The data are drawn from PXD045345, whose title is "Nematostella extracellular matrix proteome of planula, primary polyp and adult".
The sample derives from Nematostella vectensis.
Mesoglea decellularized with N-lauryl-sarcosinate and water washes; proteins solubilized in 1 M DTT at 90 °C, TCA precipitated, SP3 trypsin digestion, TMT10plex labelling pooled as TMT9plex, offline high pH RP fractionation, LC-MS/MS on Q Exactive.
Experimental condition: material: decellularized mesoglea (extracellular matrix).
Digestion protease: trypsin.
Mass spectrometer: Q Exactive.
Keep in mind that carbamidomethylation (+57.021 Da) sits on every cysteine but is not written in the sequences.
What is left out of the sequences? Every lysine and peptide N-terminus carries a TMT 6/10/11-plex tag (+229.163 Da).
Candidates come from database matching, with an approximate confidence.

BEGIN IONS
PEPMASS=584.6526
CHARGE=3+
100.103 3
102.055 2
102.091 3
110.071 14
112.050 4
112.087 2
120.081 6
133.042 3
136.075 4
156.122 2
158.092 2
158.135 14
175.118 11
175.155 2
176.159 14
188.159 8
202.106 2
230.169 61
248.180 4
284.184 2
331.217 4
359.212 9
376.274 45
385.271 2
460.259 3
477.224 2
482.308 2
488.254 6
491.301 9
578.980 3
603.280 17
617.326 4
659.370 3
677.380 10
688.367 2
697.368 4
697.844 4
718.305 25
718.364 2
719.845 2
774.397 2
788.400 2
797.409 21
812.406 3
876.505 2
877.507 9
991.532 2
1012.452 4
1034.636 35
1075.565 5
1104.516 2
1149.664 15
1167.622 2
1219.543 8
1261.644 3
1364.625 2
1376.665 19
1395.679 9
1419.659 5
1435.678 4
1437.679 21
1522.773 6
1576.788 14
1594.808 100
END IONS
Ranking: {"EEDDKWDK": "99%"}
Mods: only the fixed ones; Intensity explained: 46%; Backbone bonds with an ion: 7 of 7; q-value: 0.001; Protein: Vacuolar protein sorting-associated protein 35 (NEMVEDRAFT_v1g161846, A7RRD4); Protein positions: 520-527; Precursor neutral mass: 1750.936 Da
Annotation: 376.274 y1 | 491.301 y2 | 677.380 y3 | 1034.636 y4 | 1149.664 y5 | 697.368 y7++ | 359.212 b1 | 488.254 b2 | 603.280 b3 | 718.305 b4 | 1075.565 b5 | 1261.644 b6 | 1376.665 b7 | 659.370 y3-H2O | 688.367 y7-H2O++ | 331.217 a1 | 460.259 a2 | 578.980 prec-NH3+++ | 774.397 internal-DDKW | 102.055 immonium E | 230.169 intact tag